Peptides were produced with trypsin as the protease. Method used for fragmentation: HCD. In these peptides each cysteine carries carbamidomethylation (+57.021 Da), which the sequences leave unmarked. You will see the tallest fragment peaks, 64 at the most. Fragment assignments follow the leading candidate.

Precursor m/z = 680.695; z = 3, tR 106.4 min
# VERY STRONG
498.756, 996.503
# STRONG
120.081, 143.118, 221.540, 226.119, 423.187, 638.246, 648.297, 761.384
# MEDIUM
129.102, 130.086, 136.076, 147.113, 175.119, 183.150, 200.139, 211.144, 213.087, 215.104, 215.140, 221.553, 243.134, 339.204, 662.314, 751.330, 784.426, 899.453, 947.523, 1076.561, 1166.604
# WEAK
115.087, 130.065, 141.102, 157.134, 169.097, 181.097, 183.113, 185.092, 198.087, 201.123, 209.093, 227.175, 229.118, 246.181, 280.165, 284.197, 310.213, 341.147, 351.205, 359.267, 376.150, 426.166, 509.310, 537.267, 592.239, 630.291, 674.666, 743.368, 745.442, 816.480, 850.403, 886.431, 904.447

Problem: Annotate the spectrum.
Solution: 147.113 (y1 +K) | 246.181 (y2 +V) | 359.267 (y3 +I) | 784.426 (y6 +YFD) | 899.453 (y7 +D) | 996.503 (y8 +P) | 498.756 (y8²⁺) | 1166.604 (y10 +GI) | 209.093 (b2 +[Gln->pyro-Glu]-QP) | 423.187 (b4 +VD) | 648.297 (b6 +PQ) | 761.384 (b7 +L) | 129.102 (y1-H2O) | 130.086 (y1-NH3) | 630.291 (b6-H2O) | 743.368 (b7-H2O) | 181.097 (a2) | 280.165 (a3) | 183.150 (int(IP-CO)) | 185.092 (int(DP-CO)) | 201.123 (int(DI-CO)) | 211.144 (int(IP)) | 213.087 (int(DP)) | 215.104 (int(VD)) | 226.119 (int(PQ)) | 227.175 (int(LL)) | 229.118 (int(DI)) | 284.197 (int(LLG)) | 339.204 (int(PQL)) | 341.147 (int(DPQ)) | 376.150 (int(PDY)) | 426.166 (int(DYF)) | 509.310 (int(PQLLG)) | 537.267 (int(PVDPQ)) | 638.246 (int(PDYFD)) | 751.330 (int(PDYFDI)) | 120.081 (immonium F) | 136.076 (immonium Y)

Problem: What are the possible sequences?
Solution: [Gln->pyro-Glu]-QPVDPQLLGIPDYFDIVK
Probability: 99%

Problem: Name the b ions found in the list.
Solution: b2, b4, b6 and b7.

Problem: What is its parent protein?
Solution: Histone acetyltransferase p300 (EP300, Q09472), residues 1077 to 1094 (not unique: other genes encoding it, 1).

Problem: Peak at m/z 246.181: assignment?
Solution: m/z 246.181 is assigned as y2, that is, the last 2 residues (VK), charge 1+.